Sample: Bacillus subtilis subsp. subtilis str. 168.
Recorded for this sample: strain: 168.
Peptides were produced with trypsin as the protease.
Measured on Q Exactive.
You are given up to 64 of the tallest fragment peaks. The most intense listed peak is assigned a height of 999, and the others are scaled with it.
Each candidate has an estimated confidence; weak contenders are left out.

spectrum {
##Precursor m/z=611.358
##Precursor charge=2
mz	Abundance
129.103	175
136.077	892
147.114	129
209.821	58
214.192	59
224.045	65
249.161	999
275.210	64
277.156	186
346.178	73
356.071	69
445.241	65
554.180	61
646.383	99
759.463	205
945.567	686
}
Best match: LYSVLEELKK
Assignment confidence: 0.99
Alternatives: n/a
PTMs: none | Chemical formula: C57H96N12O17 | Calculated monoisotopic mass: 1220.7016 Da | Explained intensity: 90% | Bonds covered: 5 of 9 | Source protein: UDP-N-acetylglucosamine--N-acetylmuramyl-(pentapeptide) pyrophosphoryl-undecaprenol N-acetylglucosamine transferase (murG, P37585) | Observed mass: 1220.701 Da
Peaks accounted for: y1-H2O = 129.10 | Y immonium = 136.08 | y1 = 147.11 | a2 = 249.16 | y2 = 275.21 | b2 = 277.16 | b3-H2O = 346.18 | y5 = 646.38 | y6 = 759.46 | y8 = 945.57